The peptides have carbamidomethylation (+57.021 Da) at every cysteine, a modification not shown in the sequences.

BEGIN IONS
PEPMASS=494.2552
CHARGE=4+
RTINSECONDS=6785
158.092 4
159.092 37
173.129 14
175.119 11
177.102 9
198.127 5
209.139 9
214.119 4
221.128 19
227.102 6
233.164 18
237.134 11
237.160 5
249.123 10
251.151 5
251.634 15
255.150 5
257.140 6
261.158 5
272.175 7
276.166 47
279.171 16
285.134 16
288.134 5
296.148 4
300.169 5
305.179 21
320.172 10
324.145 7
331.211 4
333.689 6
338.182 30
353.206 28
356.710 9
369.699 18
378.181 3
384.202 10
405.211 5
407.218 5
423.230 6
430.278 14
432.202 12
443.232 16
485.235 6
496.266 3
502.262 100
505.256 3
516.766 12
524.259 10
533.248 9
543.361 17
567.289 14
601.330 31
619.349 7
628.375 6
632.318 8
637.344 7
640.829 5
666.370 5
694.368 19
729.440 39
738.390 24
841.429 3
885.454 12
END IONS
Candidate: SLHWLGFTFFHVPETR, 99%
Elemental formula: C96H132N24O22
Precursor mass error: -1.6 ppm
Matched intensity: 72%
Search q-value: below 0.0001
Protein match: Radial spoke head protein 9 homolog (NEMVEDRAFT_v1g149996, A7T8C0)
Residues: 211-226
Protein's organism: Nematostella vectensis
Order taken from the database: S1-H3
Peak assignments: y1+ 175.119, y2+ 276.166, y3+ 405.211, y4+ 502.262, y4++ 251.634, y5+ 601.330, y6+ 738.390, y6++ 369.699, y7+ 885.454, y7++ 443.232, y8++ 516.766, y9++ 567.289, y10++ 640.829, b3+ 338.182, b4+ 524.259, b5+ 637.344, b6+ 694.368, b7+ 841.429, y1-NH3+ 158.092, y4-NH3+ 485.235, y10-NH3++ 632.318, b3-H2O+ 320.172, a2+ 173.129, a4+ 496.266, a6+ 666.370, int. HV-CO 209.139, int. FT-CO 221.128, int. PE 227.102, int. HV 237.134, int. FT 249.123, int. LH 251.151, int. FH-CO 257.140, int. WL-CO 272.175, int. FH 285.134, int. HW-CO 296.148, int. WL 300.169, int. HW 324.145, int. FHV 384.202, int. FFH 432.202, int. TFFH 533.248, immonium W 159.092

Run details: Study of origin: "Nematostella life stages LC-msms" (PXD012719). Sample: Nematostella vectensis. Digested with trypsin. Acquisition details: instrument Q Exactive, fragmentation HCD.